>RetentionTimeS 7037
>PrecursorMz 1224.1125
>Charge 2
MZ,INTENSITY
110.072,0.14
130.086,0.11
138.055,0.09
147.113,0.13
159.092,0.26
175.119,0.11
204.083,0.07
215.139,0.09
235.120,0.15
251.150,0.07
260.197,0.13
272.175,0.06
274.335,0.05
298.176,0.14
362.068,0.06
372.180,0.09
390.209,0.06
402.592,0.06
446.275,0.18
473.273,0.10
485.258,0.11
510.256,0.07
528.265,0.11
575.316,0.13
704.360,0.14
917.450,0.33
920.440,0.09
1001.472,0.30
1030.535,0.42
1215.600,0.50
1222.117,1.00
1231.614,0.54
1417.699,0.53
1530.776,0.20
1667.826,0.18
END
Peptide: TTITEPHHIWPTLTDEEWIK
Match probability: 0.99
Alternative assignments: -
Mods: none | Formula: C113H167N27O34 | Monoisotopic mass: 2446.2169 Da | Precursor error: -2.6 ppm | Share of listed intensity explained: 75% | Cleavages seen: 10 of 19 | Protein match: Pre-mRNA-processing-splicing factor 8 (PRPF8, A0A8V1ACE0) | Position in protein: 1995-2014 | Measured neutral mass: 2446.210 Da
Fragment annotation:
  110.072 imm. H
  130.086 y1-NH3
  147.113 y1
  159.092 imm. W
  215.139 int(TI)
  235.120 int(PH)
  251.150 int(HI)
  260.197 y2
  298.176 b3-H2O
  372.180 int(PHH)
  446.275 y3
  485.258 int(PHHI)
  528.265 b5-H2O
  575.316 y4
  704.360 y5
  917.450 b8
  920.440 y7
  1001.472 b17^2
  1030.535 b9
  1215.600 precursor-NH3^2
  1231.614 y10
  1417.699 y11
  1530.776 y12
  1667.826 y13

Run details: The biological source of the sample is Gallus gallus. Sample details: strain: specific-pathogen-free White Leghorn; material: spleen; time: 4 days post-infection. The proteins were cleaved with trypsin. The instrument in this experiment was Q Exactive.